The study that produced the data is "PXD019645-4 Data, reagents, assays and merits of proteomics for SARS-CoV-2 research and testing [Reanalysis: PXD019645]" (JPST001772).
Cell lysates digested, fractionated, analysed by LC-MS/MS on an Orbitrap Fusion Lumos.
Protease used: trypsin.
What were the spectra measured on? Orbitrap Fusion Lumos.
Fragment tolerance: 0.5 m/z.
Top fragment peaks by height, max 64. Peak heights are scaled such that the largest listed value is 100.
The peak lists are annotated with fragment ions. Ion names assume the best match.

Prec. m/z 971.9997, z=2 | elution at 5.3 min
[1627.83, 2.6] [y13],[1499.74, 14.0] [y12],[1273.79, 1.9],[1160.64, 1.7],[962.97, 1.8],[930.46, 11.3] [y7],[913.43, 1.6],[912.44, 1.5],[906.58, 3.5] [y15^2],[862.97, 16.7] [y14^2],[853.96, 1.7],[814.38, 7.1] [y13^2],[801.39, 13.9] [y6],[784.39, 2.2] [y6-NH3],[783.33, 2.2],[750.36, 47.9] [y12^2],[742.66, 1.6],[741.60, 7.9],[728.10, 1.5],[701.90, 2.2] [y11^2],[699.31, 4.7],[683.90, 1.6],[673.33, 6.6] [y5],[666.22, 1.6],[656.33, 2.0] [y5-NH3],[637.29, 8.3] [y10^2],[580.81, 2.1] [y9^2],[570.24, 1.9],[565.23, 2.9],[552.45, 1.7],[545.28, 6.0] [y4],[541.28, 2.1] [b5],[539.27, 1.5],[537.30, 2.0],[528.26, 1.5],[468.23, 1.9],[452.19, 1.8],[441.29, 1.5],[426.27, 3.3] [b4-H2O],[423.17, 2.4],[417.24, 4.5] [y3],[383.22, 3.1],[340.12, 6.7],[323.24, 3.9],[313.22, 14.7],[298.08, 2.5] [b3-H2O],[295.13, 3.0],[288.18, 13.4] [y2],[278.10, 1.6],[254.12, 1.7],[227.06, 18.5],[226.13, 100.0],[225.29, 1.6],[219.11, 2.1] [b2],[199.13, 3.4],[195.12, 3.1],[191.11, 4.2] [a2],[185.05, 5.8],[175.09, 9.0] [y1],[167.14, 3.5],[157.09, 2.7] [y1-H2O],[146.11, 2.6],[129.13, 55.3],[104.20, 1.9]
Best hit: MSPKPELTEEQKQEIR
Match confidence: near certain
Competing matches: none found
PTMs: none
Elemental formula: C82H139N23O29S
Monoisotopic mass: 1941.9830 Da
Cleavages seen: 14 of 15
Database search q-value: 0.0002
Order not shown by the fragments: T8-E9